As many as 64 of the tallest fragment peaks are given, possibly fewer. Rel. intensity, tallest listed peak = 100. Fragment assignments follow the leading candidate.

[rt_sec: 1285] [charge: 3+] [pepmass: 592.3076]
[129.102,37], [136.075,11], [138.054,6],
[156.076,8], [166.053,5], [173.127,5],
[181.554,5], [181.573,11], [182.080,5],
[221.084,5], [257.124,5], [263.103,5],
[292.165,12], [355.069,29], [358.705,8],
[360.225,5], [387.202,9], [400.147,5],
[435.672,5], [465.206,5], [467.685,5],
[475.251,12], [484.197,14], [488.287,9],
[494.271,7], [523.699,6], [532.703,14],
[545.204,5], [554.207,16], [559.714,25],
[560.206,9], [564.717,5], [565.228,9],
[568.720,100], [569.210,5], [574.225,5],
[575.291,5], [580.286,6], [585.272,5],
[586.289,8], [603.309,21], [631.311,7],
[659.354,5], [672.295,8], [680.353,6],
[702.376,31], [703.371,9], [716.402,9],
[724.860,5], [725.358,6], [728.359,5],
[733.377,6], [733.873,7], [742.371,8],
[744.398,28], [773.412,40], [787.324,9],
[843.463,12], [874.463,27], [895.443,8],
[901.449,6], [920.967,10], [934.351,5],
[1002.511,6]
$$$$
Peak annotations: 360.225 [y3]; 475.251 [y4]; 603.309 [y5]; 702.376 [y6]; 773.412 [y7]; 874.463 [y8]; 742.371 [y14^2]; 292.165 [b2]; 488.287 [b4]; 659.354 [b6]; 387.202 [b7^2]; 901.449 [b8]; 1002.511 [b9]; 129.102 [y1-H2O]; 586.289 [y5-NH3]; 733.377 [y14-H2O^2]; 733.873 [y14-NH3^2]; 136.075 [Imm-Y]
Candidate: KYPVGNNQTAVQDNVK
Match confidence: almost certain
Modified residues: none
Chemical formula: C76H123N23O26
Theoretical neutral mass: 1773.9010 Da
Mass error: +0.0 ppm
Cleavages seen: 10 of 15
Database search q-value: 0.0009
Protein's organism: Homo sapiens
Neutral mass: 1773.901 Da
Specificity: one end was not made by the enzyme

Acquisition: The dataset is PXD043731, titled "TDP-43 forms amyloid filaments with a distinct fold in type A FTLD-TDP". The sample was prepared from Homo sapiens. The digestion used chymotrypsin. The fragmentation method was HCD, and the measurements were made on Orbitrap Eclipse.